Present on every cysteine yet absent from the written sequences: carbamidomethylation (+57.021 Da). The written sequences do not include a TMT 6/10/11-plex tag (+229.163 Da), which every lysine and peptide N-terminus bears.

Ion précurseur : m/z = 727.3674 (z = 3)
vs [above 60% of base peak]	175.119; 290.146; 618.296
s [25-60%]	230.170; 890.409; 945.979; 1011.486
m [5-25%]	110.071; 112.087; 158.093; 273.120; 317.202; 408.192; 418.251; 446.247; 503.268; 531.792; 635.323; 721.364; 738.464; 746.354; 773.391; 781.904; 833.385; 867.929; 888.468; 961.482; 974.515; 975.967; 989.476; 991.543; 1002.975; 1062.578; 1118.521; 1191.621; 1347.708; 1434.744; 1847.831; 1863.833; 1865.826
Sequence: SEGDQSGVEAGAKTDDR
Confidence in the match: 99%
Mods: only the fixed ones
Calculated mass: 2179.0759 Da
Precursor error: +2.1 ppm
Share of listed intensity explained: 84%
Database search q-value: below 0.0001
Protein match: LD30155p (lost, Q9VN21)
Location: 347-363
Species: Drosophila melanogaster
Precursor neutral mass: 2179.080 Da
Order not shown by the fragments: G11-T14
Peak assignments: y2 290.146 | y1 175.119 | b4 618.296 | b7 890.409 | tag ion 230.170 | b15 2+ 945.979 | y8 2+ 531.792 | b5 746.354 | b2 446.247 | b8 989.476 | y9 1191.621 | b9 1118.521 | y13 2+ 781.904 | y8 1062.578 | y7 991.543 | precursor-H2O 3+ 721.364 | y13-NH3 2+ 773.391 | b6 833.385 | a8 961.482 | y2-NH3 273.120 | y15 2+ 867.929 | b1 317.202 | b3 503.268 | y1-NH3 158.093 | a2 418.251 | y11 1347.708 | y12 1434.744 | b14 2+ 888.468 | Imm-R-NH3 112.087 | y7-NH3 974.515

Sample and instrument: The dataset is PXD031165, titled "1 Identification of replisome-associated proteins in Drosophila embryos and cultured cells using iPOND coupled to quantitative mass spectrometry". The sample is from Drosophila melanogaster. Conditions of this sample: extract: iPOND streptavidin pull-down of EdU-labelled nascent chromatin; multiplexed conditions: EdU pulse and thymidine chase replicates. Proteolysis was carried out with trypsin. The peptide ions were fragmented by HCD.